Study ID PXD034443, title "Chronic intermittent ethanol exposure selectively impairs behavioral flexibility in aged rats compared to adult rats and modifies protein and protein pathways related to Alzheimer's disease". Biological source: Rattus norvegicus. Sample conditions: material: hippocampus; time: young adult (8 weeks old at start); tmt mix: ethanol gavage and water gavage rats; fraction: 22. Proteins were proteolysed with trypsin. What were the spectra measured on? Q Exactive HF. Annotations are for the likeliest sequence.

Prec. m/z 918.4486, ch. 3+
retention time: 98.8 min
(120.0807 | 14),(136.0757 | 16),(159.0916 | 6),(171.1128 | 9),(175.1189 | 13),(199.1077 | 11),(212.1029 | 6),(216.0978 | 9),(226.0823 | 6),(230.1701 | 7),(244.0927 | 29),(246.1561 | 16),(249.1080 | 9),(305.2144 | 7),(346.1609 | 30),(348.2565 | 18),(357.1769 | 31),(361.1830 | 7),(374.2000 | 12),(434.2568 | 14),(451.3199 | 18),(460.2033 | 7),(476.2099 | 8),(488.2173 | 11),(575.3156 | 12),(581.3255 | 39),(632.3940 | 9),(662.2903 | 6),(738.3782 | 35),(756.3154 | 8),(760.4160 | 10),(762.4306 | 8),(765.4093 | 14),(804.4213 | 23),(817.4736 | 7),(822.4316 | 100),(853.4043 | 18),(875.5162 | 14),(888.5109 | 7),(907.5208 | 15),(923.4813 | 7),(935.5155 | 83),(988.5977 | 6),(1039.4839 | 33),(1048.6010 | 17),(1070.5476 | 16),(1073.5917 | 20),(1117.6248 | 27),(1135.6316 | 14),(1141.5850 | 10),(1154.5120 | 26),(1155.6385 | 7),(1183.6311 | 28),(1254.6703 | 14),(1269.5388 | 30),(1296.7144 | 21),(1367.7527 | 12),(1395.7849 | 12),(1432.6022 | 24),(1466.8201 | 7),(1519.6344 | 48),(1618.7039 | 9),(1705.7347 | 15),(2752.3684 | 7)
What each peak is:
y1 +R	175.1189
y2 +A	246.1561
y5 +SLE	575.3156
y6 +Y	738.3782
y7 +D	853.4043
y8 +W	1039.4839
y9 +D	1154.5120
y10 +D	1269.5388
y11 +Y	1432.6022
y12 +S	1519.6344
y13 +V	1618.7039
y14 +S	1705.7347
b1 +(tmtpro)-E	434.2568
b2 +F	581.3255
b4 +PS	765.4093
b5 +G	822.4316
b6 +L	935.5155
b7 +I	1048.6010
b8 +S	1135.6316
y6-NH3++	361.1830
b5-H2O	804.4213
b8-H2O	1117.6248
a6	907.5208
int(GL)	171.1128
imm. F	120.0807
imm. Y	136.0757
imm. W	159.0916
tag ion	305.2144
Sequences that fit:
#1 (tmtpro)-EFPSGLISVSYDDWDYSLEAR: very high
Mods: a TMTpro tag on the N-terminus
Formula: C119[13C]7H182N26[15N]2O41
Calculated monoisotopic mass: 2752.3193 Da
Error: +1.7 ppm
Share of listed intensity explained: 60%
Bond coverage: 17 of 20
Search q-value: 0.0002
Protein's organism: Rattus norvegicus
Neutral mass: 2752.324 Da